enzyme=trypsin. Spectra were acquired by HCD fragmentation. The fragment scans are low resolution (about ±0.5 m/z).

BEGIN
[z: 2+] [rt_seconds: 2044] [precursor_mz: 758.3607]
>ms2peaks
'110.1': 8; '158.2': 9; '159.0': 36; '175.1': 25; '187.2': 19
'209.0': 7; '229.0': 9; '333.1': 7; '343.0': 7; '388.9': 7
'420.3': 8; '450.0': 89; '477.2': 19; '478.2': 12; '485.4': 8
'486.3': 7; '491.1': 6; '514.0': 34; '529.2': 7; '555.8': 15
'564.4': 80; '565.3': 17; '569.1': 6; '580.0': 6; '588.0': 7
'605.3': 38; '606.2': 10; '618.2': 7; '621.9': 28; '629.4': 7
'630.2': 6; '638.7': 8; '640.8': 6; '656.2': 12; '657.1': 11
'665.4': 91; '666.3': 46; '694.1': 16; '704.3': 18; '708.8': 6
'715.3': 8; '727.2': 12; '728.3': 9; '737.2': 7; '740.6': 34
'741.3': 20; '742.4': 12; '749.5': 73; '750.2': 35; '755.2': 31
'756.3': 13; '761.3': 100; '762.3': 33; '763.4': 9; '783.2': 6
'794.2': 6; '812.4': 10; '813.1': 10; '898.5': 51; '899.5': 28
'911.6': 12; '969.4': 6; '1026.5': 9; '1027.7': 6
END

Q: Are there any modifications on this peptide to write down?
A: No modifications to list.

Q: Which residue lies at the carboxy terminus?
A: That is arginine (R).

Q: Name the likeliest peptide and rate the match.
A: SVSDTGAHGVQGSSAR
How sure: 0.99

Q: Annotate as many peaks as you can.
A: 110.1 immonium H, 158.2 y1-NH3, 159.0 a2, 175.1 y1, 187.2 b2, 229.0 y2-NH3, 333.1 y3, 420.3 y4, 450.0 y9^2, 477.2 y5, 485.4 y10^2, 514.0 y11^2, 529.2 b6-H2O, 564.4 y12^2, 605.3 y6, 606.2 y6 iso1, 618.2 b7, 621.9 y13^2, 665.4 y14^2, 704.3 y7, 737.2 b8-H2O, 749.5 p-H2O^2, 755.2 b8, 756.3 b8 iso1, 761.3 y8, 762.3 y8 iso1, 794.2 b9-H2O, 812.4 b9, 898.5 y9, 899.5 y9 iso1, 911.6 b10, 969.4 y10, 1026.5 y11, 1027.7 y11 iso1

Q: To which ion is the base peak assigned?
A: The annotation at m/z 761.3 is y8, which stands for the last 8 residues (GVQGSSAR), charge 1+.

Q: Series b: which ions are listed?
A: b2, b7, b8, b9 and b10.